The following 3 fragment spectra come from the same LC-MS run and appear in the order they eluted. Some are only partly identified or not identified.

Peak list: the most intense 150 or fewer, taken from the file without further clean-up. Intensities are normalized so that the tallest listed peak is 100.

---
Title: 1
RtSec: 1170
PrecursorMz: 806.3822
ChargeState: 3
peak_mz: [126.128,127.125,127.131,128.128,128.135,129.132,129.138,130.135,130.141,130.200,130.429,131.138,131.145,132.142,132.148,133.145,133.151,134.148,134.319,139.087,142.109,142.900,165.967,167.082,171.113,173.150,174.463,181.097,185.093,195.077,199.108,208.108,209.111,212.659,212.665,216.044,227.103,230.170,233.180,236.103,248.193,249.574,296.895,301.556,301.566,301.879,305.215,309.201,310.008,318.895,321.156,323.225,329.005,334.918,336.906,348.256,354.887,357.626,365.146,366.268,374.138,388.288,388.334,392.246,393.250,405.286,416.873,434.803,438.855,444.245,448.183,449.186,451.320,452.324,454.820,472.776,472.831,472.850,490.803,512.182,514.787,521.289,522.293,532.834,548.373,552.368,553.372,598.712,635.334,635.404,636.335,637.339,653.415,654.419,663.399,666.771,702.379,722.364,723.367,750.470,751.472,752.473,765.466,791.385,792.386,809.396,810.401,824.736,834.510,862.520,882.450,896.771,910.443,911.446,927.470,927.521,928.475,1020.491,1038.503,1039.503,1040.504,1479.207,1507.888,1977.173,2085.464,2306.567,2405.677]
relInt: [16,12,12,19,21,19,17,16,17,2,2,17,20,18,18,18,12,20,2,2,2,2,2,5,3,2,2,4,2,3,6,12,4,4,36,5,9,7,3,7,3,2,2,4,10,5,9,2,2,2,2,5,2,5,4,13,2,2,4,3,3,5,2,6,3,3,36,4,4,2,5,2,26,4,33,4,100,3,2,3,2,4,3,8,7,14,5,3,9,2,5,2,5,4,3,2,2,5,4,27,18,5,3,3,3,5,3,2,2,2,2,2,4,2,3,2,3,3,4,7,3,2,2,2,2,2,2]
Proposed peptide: [TMTpro]-SENSSTQSS[Phospho]PEM[Oxidation]PTTK[TMTpro] as its M+2 isotope - 0.85; else [TMTpro]-SENSSTQS[Phospho]SPEM[Oxidation]PTTK[TMTpro] as its M+2 isotope - 0.15
These differ only in where the modification sits.
What each peak is (best match): 750.47 = y4+, 451.32 = y1+, 128.14 = reporter ion, 134.15 = reporter ion, 131.15 = reporter ion, 129.13 = reporter ion, 128.13 = reporter ion, 751.47 = y4+ isotope, 133.15 = reporter ion, 132.15 = reporter ion, 132.14 = reporter ion, 130.14 = reporter ion, 131.14 = reporter ion, 129.14 = reporter ion, 126.13 = reporter ion, 130.14 = reporter ion, 552.37 = y2+, 127.13 = reporter ion, 133.15 = reporter ion, 127.13 = reporter ion, 305.22 = cleaved tag, 635.33 = b3+, 1039.50 = b7+ isotope, 392.25 = b1+, 809.40 = b5+, 752.47 = y4+ 2nd isotope, 553.37 = y2+ isotope, 653.42 = y3+, 722.36 = b4+, 636.34 = b3+ isotope, 910.44 = b6+, 1038.50 = b7+, 452.32 = y1+ isotope, 654.42 = y3+ isotope, 723.37 = b4+ isotope, 521.29 = b2+, 522.29 = b2+ isotope, 1020.49 = b7-H2O+, 792.39 = b5-H2O+ isotope, 1040.50 = b7+ 2nd isotope, 393.25 = b1+ isotope, 810.40 = b5+ isotope, 791.39 = b5-H2O+, 637.34 = b3+ 2nd isotope, 635.40 = y3-H2O+, 882.45 = a6+, 911.45 = b6+ isotope

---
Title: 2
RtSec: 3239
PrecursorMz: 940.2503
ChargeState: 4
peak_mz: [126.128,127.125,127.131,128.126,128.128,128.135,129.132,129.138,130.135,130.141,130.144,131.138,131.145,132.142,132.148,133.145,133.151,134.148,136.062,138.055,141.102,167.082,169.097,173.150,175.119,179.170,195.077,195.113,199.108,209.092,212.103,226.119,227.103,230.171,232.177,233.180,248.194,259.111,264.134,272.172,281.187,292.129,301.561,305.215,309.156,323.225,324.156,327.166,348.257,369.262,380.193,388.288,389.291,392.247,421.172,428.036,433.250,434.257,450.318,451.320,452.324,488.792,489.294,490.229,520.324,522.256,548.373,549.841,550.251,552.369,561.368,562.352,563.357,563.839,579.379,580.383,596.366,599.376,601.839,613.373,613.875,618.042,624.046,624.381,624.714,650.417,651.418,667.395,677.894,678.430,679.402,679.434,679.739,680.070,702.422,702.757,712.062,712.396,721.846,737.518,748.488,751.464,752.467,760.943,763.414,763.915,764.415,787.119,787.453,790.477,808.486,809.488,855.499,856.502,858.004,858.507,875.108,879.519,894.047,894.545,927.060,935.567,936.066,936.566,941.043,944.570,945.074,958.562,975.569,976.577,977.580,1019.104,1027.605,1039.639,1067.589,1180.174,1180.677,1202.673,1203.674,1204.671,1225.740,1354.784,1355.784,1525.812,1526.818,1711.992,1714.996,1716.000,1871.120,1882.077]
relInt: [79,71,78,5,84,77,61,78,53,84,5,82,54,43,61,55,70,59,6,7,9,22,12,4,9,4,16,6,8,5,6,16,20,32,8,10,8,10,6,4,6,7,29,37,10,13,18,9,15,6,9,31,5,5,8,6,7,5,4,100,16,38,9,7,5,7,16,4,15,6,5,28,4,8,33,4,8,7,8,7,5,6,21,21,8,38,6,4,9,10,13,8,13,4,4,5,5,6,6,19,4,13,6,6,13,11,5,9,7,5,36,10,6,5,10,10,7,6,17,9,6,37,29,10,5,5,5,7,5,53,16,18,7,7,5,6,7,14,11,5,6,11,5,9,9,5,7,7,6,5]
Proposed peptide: [TMTpro]-K[TMTpro]TSNSVEK[TMTpro]T[Phospho]PS[Phospho]PPEPEPAGTAQK[TMTpro] as its M+1 isotope - 0.99
What each peak is: 451.32 = y1+, 128.13 = reporter ion, 130.14 = reporter ion, 131.14 = reporter ion, 126.13 = reporter ion, 129.14 = reporter ion, 127.13 = reporter ion, 128.14 = reporter ion, 127.13 = reporter ion, 133.15 = reporter ion, 132.15 = reporter ion, 129.13 = reporter ion, 134.15 = reporter ion, 133.15 = reporter ion, 131.15 = reporter ion, 976.58 = y7+, 130.14 = reporter ion, 132.14 = reporter ion, 650.42 = y3+, 488.79 = y7++, 935.57 = b9-H3PO4++, 305.22 = cleaved tag, 808.49 = y5+, 579.38 = y2+, 936.07 = b9-H3PO4++ isotope, 562.35 = y2-NH3+, 227.10 = int(PE), 737.52 = b1+, 324.16 = int(PPE), 894.05 = b8++, 977.58 = y7+ isotope, 226.12 = int(PAG), 452.32 = y1+ isotope, 550.25 = int(PPEPE), 1202.67 = y9+, 751.46 = y4+, 763.41 = y12++, 169.10 = int(PA), 763.92 = y12++ isotope, 1203.67 = y9+ isotope, 1354.78 = b7+, 809.49 = y5+ isotope, 936.57 = b9-H3PO4++ 2nd isotope, 1526.82 = y12+ isotope, 1525.81 = y12+, 327.17 = int(PAGT), 141.10 = int(PA-CO), 489.29 = y7++ isotope, 677.89 = b7++, 894.55 = b8++ isotope, 601.84 = y9++, 199.11 = int(PE-CO), 563.84 = b5++, 596.37 = b8+++, 958.56 = y7-H2O+, 1039.64 = b4+, 613.37 = b6++, 1225.74 = b6+, 369.26 = b1++, 879.52 = y6+, 651.42 = y3+ isotope, 752.47 = y4+ isotope, 195.11 = int(PP), 561.37 = y2-H2O+, 790.48 = y5-H2O+, 1355.78 = b7+ isotope, 764.42 = y12++ 2nd isotope, 520.32 = b4++, 1067.59 = b11-H3PO4++, 130.14 = reporter ion, 613.88 = b6++ isotope, 1204.67 = y9+ 2nd isotope, 128.13 = reporter ion, 209.09 = int(PE-H2O), 580.38 = y2+ isotope, 563.36 = y2-NH3+ isotope

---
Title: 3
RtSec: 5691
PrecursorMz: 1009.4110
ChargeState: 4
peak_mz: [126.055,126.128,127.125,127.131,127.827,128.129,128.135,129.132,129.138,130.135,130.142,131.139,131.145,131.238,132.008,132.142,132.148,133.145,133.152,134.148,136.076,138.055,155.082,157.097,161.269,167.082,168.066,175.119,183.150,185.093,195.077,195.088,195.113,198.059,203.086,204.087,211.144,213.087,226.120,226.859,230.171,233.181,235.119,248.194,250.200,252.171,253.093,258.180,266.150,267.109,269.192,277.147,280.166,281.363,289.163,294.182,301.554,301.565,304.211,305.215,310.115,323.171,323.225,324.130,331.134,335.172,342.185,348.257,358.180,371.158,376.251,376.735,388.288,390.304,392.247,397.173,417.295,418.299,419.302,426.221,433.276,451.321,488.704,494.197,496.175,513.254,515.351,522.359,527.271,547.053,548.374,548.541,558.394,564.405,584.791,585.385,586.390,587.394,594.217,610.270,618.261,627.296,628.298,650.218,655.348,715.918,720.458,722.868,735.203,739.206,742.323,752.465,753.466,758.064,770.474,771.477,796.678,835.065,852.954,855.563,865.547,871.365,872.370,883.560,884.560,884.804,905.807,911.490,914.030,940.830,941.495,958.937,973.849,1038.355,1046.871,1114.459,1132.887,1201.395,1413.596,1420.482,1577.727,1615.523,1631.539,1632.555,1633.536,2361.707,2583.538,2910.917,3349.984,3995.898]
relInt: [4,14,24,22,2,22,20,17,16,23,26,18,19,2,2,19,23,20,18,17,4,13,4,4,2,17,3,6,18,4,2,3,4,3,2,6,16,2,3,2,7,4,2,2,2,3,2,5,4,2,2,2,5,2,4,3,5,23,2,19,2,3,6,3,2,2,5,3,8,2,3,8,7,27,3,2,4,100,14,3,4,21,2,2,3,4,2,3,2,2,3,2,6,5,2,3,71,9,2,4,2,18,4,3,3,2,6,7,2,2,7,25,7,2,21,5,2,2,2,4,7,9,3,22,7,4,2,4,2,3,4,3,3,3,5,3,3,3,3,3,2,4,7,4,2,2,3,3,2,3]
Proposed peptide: [TMTpro]-PAPSLPLM[Oxidation]MEGNGNGHEHC[Carbamidomethyl]S[Phospho]DC[Carbamidomethyl]ENEEDNSHNR - 0.45; else [TMTpro]-PAPSLPLMM[Oxidation]EGNGNGHEHC[Carbamidomethyl]S[Phospho]DC[Carbamidomethyl]ENEEDNSHNR - 0.35; else something else - 0.20
These differ only in where the modification sits.
What each peak is (best match): 130.14 = reporter ion, 752.47 = b5-H2O+, 127.13 = reporter ion, 132.15 = reporter ion, 130.14 = reporter ion, 128.13 = reporter ion, 127.13 = reporter ion, 770.47 = b5+, 133.15 = reporter ion, 128.14 = reporter ion, 305.22 = cleaved tag, 132.14 = reporter ion, 131.15 = reporter ion, 627.30 = y5+, 133.15 = reporter ion, 131.14 = reporter ion, 129.13 = reporter ion, 134.15 = reporter ion, 129.14 = reporter ion, 126.13 = reporter ion, 871.37 = y7+, 742.32 = y6+, 753.47 = b5-H2O+ isotope, 175.12 = y1+, 771.48 = b5+ isotope, 628.30 = y5+ isotope, 610.27 = y5-NH3+, 513.25 = y4+, 289.16 = y2+, 1114.46 = y9+, 426.22 = y3+, 872.37 = y7+ isotope, 1201.40 = y19-H2O++

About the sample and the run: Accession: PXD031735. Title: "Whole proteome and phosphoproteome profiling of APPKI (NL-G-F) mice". The biological material was derived from Mus musculus. The protease here was trypsin. The instrument was Q Exactive HF, and the fragmentation method was HCD.